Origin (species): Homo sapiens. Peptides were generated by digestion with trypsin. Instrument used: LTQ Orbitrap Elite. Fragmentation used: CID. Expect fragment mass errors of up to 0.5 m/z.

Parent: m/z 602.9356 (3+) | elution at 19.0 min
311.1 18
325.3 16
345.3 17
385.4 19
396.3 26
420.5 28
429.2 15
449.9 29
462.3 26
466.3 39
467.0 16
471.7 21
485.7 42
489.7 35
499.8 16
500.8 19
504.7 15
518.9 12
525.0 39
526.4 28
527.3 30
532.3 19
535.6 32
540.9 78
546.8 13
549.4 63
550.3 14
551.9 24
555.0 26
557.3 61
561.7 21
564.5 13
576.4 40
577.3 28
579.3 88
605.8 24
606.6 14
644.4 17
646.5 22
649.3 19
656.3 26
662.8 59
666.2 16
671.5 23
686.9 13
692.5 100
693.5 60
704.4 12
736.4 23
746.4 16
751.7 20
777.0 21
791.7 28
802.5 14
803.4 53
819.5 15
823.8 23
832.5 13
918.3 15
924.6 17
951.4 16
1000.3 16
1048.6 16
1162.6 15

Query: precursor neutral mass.
Take the m/z, subtract 1.00728, multiply what remains by 3, and you get 1805.785 Da.

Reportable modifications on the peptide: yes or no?
Yes. Modification entry: carbamidomethylation on C1, carbamidomethylation on C4 and oxidation on M13.

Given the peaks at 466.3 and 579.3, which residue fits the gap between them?
Difference 113.0, in line with leucine or isoleucine (L/I) (residue mass 113.1).

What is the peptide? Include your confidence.
- C[Carbamidomethyl]HTC[Carbamidomethyl]QNGGTVILM[Oxidation]DGK, 99%

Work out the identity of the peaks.
466.3 y4 | 579.3 y5 | 671.5 b12++ | 692.5 y6 | 791.7 y7 | 802.5 b14++

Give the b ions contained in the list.
b12 and b14.

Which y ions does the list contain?
y4, y5, y6 and y7.

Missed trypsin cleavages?
No missed sites.

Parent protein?
Complement component C9 (C9, P02748), residues 510 to 525.